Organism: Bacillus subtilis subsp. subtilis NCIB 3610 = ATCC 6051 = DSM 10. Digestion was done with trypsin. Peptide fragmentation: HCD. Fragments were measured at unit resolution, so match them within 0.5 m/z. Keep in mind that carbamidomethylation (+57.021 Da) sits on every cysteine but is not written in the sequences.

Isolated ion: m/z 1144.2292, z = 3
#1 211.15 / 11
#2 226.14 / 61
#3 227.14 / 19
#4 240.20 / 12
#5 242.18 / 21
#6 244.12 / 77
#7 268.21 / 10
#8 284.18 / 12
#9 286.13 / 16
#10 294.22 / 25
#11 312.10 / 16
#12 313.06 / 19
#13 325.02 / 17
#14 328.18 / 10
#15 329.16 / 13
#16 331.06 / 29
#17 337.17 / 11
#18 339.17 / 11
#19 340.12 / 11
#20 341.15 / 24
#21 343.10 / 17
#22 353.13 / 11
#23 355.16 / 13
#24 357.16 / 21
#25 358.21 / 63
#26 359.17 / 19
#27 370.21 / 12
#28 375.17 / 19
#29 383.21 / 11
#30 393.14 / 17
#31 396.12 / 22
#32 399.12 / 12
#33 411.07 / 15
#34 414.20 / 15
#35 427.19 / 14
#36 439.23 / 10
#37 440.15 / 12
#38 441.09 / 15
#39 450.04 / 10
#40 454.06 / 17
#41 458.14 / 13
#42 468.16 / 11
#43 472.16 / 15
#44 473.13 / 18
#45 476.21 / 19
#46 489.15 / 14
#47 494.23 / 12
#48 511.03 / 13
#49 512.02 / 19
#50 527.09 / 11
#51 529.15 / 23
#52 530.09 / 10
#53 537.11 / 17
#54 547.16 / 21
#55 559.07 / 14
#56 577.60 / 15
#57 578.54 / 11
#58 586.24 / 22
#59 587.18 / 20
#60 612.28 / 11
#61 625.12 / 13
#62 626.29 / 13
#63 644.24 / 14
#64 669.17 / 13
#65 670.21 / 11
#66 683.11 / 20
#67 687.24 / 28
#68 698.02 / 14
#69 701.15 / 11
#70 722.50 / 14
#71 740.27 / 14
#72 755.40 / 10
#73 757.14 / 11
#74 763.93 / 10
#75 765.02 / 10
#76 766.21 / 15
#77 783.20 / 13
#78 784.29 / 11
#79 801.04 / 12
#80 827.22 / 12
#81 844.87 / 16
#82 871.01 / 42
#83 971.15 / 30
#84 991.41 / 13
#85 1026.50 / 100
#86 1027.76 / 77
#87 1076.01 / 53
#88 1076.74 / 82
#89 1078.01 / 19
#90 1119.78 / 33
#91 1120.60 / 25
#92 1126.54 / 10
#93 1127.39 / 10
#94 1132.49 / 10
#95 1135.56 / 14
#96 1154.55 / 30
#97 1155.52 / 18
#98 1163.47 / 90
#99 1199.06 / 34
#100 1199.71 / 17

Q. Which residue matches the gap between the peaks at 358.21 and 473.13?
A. The difference is 114.92, which corresponds to aspartate (D), residue mass 115.03.

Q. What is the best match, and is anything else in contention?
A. ATASTDNGTTDASSPITVTLDQEKPELTLDNPK
P(correct): 99%
Competing matches: none found

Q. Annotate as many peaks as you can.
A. 1026.50 [y9], 1163.47 [y21 2+], 1027.76 [y18 2+], 244.12 [y2], 358.21 [y3], 226.14 [y2-H2O or b3-H2O], 1076.01 [y19 2+], 871.01 [y15 2+], 1199.06 [y22 2+], 1119.78 [y20 2+], 1154.55 [y10], 971.15 [y17 2+], 331.06 [b4], 687.24 [y6], 341.15 [y3-NH3], 529.15 [b6-H2O], 586.24 [y5], 547.16 [b6], 359.17 [y3 isotope], 313.06 [b4-H2O], 473.13 [y4], 1155.52 [y10 isotope], 340.12 [y3-H2O], 530.09 [b6-H2O isotope]

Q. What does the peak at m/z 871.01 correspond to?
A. At m/z 871.01: y15 2+, corresponding to the last 15 residues (TLDQEKPELTLDNPK), charge 2+.